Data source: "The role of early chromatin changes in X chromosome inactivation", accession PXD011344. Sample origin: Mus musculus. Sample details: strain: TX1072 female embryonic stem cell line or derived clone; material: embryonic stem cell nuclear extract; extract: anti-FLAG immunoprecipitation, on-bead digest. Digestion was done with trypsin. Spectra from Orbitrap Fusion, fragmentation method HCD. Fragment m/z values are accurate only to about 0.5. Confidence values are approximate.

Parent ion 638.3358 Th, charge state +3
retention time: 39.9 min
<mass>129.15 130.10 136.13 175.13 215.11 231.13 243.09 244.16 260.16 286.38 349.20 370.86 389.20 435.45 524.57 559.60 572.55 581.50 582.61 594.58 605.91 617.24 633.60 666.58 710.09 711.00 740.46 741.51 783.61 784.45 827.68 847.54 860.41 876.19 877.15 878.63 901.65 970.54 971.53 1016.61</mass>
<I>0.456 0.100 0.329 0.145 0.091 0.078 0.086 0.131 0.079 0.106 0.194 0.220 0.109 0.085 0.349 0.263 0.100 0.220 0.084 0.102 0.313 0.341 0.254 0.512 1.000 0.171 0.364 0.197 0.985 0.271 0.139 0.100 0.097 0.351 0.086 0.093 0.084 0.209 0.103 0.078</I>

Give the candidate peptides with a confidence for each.
MKELGPTSVTEPAHFLR, 0.99

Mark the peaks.
  740.46 y6
  370.86 y6^2
  970.54 y8
  741.51 y6 isotope
  175.13 y1
  827.68 y15^2
  389.20 b3
  971.53 y8 isotope
  435.45 y3 or y7^2
  260.16 b2
  1016.61 a10

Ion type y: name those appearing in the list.
y1, y6, y8 and y15.

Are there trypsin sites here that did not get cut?
n = 1; after K2.

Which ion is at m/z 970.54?
The signal at m/z 970.54 is annotated y8: the last 8 residues (TEPAHFLR), charge 1+.

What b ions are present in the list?
b2 and b3.